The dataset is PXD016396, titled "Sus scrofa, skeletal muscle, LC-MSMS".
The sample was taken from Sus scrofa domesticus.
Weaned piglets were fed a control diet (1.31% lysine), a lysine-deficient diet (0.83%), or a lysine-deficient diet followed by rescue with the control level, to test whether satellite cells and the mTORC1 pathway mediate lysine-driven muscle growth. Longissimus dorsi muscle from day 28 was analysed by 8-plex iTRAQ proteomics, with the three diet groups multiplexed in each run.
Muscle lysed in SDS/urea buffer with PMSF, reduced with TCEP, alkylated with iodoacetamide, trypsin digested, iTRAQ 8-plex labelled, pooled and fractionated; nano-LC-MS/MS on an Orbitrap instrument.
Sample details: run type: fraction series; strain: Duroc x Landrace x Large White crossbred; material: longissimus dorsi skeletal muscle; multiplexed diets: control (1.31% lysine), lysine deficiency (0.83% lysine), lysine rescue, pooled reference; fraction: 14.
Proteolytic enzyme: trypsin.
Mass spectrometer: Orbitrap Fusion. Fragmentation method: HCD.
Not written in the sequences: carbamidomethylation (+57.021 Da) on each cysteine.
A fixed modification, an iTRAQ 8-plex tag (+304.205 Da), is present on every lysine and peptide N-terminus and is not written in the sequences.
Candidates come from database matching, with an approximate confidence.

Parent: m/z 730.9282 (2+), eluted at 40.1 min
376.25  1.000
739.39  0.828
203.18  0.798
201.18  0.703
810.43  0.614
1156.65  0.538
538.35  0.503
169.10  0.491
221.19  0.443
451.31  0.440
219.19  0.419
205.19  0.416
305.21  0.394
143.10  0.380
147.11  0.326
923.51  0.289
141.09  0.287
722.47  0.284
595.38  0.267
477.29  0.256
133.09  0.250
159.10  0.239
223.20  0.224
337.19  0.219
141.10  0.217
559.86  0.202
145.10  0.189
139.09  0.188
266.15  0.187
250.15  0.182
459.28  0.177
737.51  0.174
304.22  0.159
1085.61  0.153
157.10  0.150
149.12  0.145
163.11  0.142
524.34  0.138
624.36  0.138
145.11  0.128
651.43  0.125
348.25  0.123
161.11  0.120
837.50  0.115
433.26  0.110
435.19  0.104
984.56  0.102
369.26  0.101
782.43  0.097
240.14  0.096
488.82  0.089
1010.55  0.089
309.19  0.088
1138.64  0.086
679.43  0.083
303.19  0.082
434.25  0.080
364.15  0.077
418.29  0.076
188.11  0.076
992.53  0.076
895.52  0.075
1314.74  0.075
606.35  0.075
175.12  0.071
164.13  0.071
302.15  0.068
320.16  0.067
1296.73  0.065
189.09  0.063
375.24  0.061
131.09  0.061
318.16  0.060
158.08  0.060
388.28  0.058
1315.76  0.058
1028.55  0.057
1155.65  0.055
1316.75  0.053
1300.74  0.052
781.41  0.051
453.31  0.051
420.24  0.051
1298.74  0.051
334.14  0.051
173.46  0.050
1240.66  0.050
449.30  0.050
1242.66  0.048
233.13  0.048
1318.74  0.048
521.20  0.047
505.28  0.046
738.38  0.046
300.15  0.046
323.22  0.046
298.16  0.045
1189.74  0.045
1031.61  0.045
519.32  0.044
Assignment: ATFDAISK
Posterior probability: 0.99
Mods: only the fixed ones | Chemical formula: C52[13C]14H109N15[15N]2O19 | Theoretical neutral mass: 1459.8496 Da | Error: -5.3 ppm | Explained intensity: 33% | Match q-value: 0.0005 | Residues whose order the peaks leave open: none
Peak annotations: y1 451.31 | y2 538.35 | y3 651.43 | y4 722.47 | y5 837.50 | y6 984.56 | y7 1085.61 | b1 376.25 | b2 477.29 | b3 624.36 | b4 739.39 | b5 810.43 | b6 923.51 | b7 1010.55 | b2-H2O 459.28 | b3-H2O 606.35 | b7-H2O 992.53 | a1 348.25 | a2 449.30 | a5 782.43 | a6 895.52 | int(FDA) 334.14 | int(TFD) 364.15 | int(TFDA) 435.19